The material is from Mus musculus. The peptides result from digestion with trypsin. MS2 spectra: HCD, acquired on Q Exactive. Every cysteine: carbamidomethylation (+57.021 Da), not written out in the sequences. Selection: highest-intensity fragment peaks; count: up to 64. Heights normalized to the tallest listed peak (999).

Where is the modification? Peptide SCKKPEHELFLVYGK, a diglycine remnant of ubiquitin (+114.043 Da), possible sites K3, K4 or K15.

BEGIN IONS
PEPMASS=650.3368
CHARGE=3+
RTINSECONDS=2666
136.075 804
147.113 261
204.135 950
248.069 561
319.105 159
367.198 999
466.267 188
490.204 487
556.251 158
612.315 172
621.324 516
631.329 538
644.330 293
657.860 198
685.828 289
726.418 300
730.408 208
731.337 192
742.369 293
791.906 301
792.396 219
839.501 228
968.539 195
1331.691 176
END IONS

The modification resides on K3; written in full, SCK[+114.0429]KPEHELFLVYGK. Supporting ion data: b3+ at 490.204 and y12++ at 730.408. Fit: K3, not K4. K3, not K15, is consistent with y2+ at 204.135, y3+ at 367.198 and b3+ at 490.204.

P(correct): 95%
Fragment annotation: immonium Y 136.075, y1+ 147.113, y2+ 204.135, b2+ 248.069, y3+ 367.198, y4+ 466.267, b3+ 490.204, y14+++ 621.324, precursor-H2O+++ 644.330, b10++ 685.828, y6+ 726.418, y12++ 730.408, b11++ 742.369, b12++ 791.906, y7+ 839.501, y8+ 968.539, y11+ 1331.691